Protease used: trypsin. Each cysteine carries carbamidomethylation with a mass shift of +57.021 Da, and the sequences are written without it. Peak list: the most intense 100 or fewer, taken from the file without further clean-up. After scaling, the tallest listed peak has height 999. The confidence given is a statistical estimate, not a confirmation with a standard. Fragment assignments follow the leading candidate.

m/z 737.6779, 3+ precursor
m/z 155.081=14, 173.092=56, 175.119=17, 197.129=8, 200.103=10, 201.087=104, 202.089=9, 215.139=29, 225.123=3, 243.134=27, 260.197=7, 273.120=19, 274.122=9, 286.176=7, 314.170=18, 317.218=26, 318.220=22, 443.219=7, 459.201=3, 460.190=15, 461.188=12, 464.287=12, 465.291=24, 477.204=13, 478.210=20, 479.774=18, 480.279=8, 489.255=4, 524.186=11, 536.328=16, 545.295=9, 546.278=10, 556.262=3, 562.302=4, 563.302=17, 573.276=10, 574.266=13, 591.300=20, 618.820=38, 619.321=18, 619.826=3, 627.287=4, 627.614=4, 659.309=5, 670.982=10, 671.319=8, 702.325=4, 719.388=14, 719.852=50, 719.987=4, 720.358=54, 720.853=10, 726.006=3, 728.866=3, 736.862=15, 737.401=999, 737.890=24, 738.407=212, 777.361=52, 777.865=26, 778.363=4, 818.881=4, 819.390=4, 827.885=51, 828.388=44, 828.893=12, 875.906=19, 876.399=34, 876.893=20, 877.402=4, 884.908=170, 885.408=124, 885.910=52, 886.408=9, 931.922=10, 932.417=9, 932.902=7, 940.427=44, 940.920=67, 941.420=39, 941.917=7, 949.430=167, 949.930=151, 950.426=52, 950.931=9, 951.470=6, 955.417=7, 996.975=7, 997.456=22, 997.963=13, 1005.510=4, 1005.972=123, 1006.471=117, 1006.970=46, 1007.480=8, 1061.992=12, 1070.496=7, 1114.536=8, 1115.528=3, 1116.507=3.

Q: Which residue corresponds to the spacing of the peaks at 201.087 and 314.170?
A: Between the peaks lies a gap of 113.083, matching leucine or isoleucine (L/I), for which the residue mass is 113.084.

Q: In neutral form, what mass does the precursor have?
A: 2210.012 Da; that is (m/z − 1.00728) times 3.

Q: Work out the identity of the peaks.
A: 173.09: a2, 175.12: y1, 201.09: b2, 202.09: b2 M+1, 215.14: int(EI-CO), 225.12: int(EI-H2O), 243.13: int(EI), 286.18: a3, 314.17: b3, 443.22: b4, 479.77: y7++, 480.28: y7++ M+1, 545.30: y4, 618.82: y9++, 619.32: y9++ M+1, 619.83: y9++ M+2, 670.98: y16+++, 671.32: y16+++ M+1, 719.85: y11++, 720.36: y11++ M+1, 720.85: y11++ M+2, 777.36: y12++, 777.87: y12++ M+1, 778.36: y12++ M+2, 818.88: y13-H2O++, 819.39: y13-H2O++ M+1, 827.89: y13++, 828.39: y13++ M+1, 828.89: y13++ M+2, 875.91: y14-H2O++, 876.40: y14-NH3++, 876.89: y14-NH3++ M+1, 877.40: y14-NH3++ M+2, 884.91: y14++, 885.41: y14++ M+1, 885.91: y14++ M+2, 886.41: y14++ M+3, 940.43: y15-H2O++, 940.92: y15-NH3++, 941.42: y15-NH3++ M+1, 941.92: y15-NH3++ M+2, 949.43: y15++, 949.93: y15++ M+1, 950.43: y15++ M+2, 950.93: y15++ M+3, 996.98: y16-H2O++, 997.46: y16-NH3++, 997.96: y16-NH3++ M+1, 1005.97: y16++, 1006.47: y16++ M+1, 1006.97: y16++ M+2, 1007.48: y16++ M+3, 1061.99: y17-NH3++, 1070.50: y17++

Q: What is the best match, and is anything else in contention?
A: AEIENTDSDYDREKLQER 99%